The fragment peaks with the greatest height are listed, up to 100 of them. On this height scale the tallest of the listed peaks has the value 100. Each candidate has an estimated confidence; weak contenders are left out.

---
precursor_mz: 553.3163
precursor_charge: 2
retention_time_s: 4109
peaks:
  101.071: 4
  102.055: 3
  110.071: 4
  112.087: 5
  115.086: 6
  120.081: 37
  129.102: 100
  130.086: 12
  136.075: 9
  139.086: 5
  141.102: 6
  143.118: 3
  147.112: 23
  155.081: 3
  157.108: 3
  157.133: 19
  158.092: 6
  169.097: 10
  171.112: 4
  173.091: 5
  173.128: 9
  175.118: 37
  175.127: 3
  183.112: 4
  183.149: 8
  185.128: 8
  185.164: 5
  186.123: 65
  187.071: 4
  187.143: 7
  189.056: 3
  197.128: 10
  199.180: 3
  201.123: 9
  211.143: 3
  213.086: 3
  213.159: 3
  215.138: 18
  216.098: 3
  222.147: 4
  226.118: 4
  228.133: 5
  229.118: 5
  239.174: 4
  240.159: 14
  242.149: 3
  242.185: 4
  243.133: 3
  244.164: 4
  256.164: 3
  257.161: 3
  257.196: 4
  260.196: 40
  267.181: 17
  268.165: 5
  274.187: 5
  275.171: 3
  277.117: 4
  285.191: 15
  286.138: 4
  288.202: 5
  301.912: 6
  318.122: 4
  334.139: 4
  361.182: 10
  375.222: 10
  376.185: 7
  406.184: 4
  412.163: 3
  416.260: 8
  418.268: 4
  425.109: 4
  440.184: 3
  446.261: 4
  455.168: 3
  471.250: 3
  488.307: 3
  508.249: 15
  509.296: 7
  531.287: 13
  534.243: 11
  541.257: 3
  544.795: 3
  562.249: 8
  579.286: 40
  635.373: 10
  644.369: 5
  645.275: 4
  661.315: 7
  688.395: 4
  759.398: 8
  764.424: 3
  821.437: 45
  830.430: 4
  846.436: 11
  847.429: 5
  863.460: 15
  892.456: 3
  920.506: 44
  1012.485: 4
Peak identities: 102.055 = imm(E) | 120.081 = imm(F) | 129.102 = y1-H2O | 130.086 = y1-NH3 | 147.112 = y1 | 169.097 = b2-NH3 | 186.123 = b2 | 242.185 = y2-H2O | 257.196 = a3 | 260.196 = y2 | 267.181 = b3-H2O | 268.165 = b3-NH3 | 285.191 = b3 | 286.138 = VGE internal | 334.139 = GEF internal | 375.222 = y3 | 376.185 = FLD internal | 471.250 = b5 | 488.307 = y4 | 544.795 = prec-NH3^2 | 635.373 = y5 | 764.424 = y6 | 821.437 = y7 | 846.436 = b8 | 920.506 = y8
Peptide: GKVGEFLDLK
Reliability: 0.99
Mods: none; Share of listed intensity explained: 49%; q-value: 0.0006; Protein match: Uncharacterized protein (AWC38_SpisGene4534, A0A2B4SQ90); Residues: 212-221; Taxon: Stylophora pistillata; Measured neutral mass: 1104.618 Da; Cleavage: one end was not made by the enzyme; Order not fixed by the main ion series: G1-K2

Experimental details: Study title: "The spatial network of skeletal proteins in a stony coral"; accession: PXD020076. The analysed material came from Stylophora pistillata. Sample details: material: skeleton (cleaned skeletal powder); treatment: BS3 cross-linking; extract: EDTA-insoluble skeletal organic matrix. The digesting enzyme was trypsin. Analysis was carried out on Q Exactive HF.